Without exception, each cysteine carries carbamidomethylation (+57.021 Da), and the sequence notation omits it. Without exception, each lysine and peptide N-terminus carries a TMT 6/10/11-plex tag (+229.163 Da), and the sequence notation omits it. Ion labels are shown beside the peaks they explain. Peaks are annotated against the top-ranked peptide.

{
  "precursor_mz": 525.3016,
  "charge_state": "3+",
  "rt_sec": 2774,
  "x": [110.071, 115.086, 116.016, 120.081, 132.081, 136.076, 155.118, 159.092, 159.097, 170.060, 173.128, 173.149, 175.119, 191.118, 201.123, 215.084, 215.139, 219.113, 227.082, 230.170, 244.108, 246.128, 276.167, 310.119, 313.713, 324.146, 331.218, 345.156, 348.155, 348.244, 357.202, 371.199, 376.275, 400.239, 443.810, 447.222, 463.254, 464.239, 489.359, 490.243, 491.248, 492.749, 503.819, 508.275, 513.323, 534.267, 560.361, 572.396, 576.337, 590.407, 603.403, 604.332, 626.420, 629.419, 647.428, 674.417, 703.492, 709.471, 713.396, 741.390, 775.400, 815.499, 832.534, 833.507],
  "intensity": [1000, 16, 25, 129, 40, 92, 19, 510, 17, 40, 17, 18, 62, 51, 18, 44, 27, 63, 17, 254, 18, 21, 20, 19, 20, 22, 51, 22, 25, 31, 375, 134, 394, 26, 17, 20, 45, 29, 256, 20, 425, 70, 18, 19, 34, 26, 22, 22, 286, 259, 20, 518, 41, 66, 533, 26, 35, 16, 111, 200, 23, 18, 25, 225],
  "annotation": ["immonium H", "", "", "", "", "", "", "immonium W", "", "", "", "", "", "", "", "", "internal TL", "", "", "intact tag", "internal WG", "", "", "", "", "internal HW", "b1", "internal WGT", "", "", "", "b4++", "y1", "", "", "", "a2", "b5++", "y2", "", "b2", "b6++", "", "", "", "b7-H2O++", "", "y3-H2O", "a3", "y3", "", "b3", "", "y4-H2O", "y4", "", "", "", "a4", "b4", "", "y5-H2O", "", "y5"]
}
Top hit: TCLHWGTLK (near certain, 99%)
Modified residues: only the fixed ones
Precursor error: -1.4 ppm
Explained intensity: 78%
Bonds covered: 8 of 8
Measured neutral mass: 1572.883 Da
Order taken from the database: none

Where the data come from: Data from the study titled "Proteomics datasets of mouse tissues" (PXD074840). In terms of species, the sample is from Mus musculus. Recorded for this sample: strain: C57BL/6N; sex: male and female mixed in TMT set. The proteins were cleaved with trypsin. Fragment spectra were generated by HCD and measured on Orbitrap Exploris 240.